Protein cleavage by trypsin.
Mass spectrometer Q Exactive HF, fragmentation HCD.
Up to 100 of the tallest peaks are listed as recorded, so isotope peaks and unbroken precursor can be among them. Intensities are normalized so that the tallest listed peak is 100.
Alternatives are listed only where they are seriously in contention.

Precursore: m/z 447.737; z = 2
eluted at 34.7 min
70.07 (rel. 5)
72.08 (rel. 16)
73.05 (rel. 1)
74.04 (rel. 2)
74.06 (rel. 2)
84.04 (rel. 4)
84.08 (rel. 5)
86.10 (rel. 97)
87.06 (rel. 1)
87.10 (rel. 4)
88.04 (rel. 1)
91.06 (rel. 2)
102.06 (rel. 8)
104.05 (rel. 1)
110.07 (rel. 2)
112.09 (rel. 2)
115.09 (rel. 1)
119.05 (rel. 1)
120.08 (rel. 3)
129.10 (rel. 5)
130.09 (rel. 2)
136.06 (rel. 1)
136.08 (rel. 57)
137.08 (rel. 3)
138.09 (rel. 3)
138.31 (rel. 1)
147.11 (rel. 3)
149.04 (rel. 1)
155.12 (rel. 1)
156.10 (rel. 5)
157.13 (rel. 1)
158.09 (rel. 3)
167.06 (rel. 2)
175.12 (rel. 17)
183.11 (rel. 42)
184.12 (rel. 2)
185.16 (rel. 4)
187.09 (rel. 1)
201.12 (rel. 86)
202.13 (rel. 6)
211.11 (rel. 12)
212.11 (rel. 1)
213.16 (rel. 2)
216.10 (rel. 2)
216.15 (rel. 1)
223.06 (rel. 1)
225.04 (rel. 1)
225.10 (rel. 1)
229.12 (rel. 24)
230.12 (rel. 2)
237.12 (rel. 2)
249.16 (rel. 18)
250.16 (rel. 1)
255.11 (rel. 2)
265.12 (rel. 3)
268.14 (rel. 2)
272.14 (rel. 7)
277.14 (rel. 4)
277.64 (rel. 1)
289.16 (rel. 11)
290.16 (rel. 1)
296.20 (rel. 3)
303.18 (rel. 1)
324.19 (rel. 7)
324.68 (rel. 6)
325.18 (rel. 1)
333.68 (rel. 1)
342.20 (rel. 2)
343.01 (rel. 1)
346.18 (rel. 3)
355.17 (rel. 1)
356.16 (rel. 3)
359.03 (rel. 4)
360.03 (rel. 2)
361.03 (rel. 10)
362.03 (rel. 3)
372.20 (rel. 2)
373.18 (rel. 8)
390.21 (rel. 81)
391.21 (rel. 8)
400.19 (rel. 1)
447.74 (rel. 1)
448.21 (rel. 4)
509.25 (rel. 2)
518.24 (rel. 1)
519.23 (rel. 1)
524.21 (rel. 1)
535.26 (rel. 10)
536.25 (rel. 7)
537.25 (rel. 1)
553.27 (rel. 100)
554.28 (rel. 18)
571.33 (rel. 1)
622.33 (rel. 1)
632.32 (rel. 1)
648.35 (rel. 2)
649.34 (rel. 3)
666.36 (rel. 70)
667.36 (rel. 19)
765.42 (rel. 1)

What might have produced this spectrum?
EVLYTNR, 99%

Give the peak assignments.
* 72.08 = imm V
* 74.06 = imm T
* 84.04 = imm E-H2O
* 86.10 = imm L/I
* 87.06 = imm N
* 87.10 = imm L/I iso1
* 102.06 = a1
* 112.09 = imm R-NH3
* 136.08 = imm Y
* 137.08 = imm Y iso1
* 158.09 = y1-NH3
* 175.12 = y1
* 185.16 = int. VL-CO
* 201.12 = a2
* 202.13 = a2 iso1
* 211.11 = b2-H2O
* 212.11 = b2-H2O iso1
* 213.16 = int. VL
* 216.10 = int. TN
* 229.12 = b2
* 230.12 = b2 iso1
* 237.12 = int. YT-CO
* 265.12 = int. YT
* 268.14 = y4-H2O²⁺
* 272.14 = y2-NH3
* 289.16 = y2
* 290.16 = y2 iso1
* 324.19 = b3-H2O
* 324.68 = y5-H2O²⁺
* 333.68 = y5²⁺
* 342.20 = b3
* 372.20 = y3-H2O
* 373.18 = y3-NH3
* 390.21 = y3
* 391.21 = y3 iso1
* 447.74 = precursor²⁺
* 535.26 = y4-H2O
* 536.25 = y4-NH3
* 553.27 = y4
* 554.28 = y4 iso1
* 648.35 = y5-H2O
* 649.34 = y5-NH3
* 666.36 = y5
* 667.36 = y5 iso1
* 765.42 = y6

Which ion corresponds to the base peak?
At m/z 553.27: y4, corresponding to the last 4 residues (YTNR), charge 1+.

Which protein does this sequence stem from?
Dipeptidyl-peptidase IV (PBR_2001, D8DWG8), residues 701 to 707.

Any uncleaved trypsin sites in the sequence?
There are none.